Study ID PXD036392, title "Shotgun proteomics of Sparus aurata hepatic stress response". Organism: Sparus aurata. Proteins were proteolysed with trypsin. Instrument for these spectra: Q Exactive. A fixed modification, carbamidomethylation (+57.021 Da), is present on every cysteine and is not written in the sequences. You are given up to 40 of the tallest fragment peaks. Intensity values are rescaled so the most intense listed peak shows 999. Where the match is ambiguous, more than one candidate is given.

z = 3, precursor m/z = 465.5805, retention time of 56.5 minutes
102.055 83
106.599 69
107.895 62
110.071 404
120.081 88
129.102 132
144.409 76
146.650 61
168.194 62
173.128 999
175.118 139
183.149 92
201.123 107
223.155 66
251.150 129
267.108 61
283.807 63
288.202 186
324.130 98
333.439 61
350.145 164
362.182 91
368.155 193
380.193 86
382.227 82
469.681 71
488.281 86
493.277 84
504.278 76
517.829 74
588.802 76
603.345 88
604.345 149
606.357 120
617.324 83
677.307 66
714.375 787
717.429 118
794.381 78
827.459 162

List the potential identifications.
SLETHLPEAELR, confident

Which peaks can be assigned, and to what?
immonium E 102.055
immonium H 110.071
a2+ 173.128
y1+ 175.118
b2+ 201.123
internal-HL-CO 223.155
internal-HL 251.150
y2+ 288.202
internal-ETH-H2O 350.145
internal-ETH 368.155
y4+ 488.281
y10-H2O++ 588.802
y5+ 617.324
y6+ 714.375
y7+ 827.459

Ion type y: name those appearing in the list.
y1, y2, y4, y5, y6 and y7.

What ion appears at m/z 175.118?
m/z 175.118 represents y1+, namely the last residue (R), charge 1+.

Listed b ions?
b2.

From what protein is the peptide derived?
Beta-ureidopropionase (UPB1, A0A671XIF1), residues 12 to 23.